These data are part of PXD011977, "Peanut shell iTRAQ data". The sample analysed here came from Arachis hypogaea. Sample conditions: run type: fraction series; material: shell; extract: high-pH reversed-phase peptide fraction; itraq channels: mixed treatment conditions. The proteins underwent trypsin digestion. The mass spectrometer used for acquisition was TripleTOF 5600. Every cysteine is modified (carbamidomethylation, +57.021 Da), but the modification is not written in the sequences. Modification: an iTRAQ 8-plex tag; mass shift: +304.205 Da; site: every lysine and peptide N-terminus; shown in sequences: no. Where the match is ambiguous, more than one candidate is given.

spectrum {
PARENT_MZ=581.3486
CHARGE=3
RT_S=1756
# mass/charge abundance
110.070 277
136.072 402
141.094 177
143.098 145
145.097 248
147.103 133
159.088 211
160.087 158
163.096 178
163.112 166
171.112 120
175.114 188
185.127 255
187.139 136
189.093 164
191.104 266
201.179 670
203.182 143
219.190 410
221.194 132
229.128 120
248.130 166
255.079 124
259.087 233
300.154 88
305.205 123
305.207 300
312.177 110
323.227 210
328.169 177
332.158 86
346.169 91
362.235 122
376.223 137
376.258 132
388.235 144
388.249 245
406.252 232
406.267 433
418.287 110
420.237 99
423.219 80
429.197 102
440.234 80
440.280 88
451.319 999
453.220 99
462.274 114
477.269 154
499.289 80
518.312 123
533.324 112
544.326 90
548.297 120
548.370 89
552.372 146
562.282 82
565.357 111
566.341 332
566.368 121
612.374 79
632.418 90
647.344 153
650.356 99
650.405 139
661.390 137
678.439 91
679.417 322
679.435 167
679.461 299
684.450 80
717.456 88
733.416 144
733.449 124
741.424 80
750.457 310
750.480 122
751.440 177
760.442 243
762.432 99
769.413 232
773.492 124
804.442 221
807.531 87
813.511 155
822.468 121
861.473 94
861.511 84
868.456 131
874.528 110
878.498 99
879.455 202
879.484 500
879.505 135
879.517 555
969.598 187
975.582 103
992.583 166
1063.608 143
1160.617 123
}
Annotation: y(1) at 451.32 | y(2) at 566.34 | y(3) at 679.44 | y(4) at 750.46 | b(1) at 406.27 | b(4) at 751.44 | b(5) at 822.47 | b(6) at 879.48 | b(7) at 992.58 | b(8) at 1063.61 | y(4)-NH3 at 733.45 | b(4)-H2O at 733.42 | b(5)-H2O at 804.44 | b(6)-H2O at 861.47 | internal-ALD at 300.15
Candidate: TPFTAGLALDK, probability 0.99
Mods: only the fixed ones
Formula: C66[13C]14H132N18[15N]2O22
Theoretical neutral mass: 1741.0235 Da
Bond coverage: 8 of 10
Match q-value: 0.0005
Precursor neutral mass: 1741.024 Da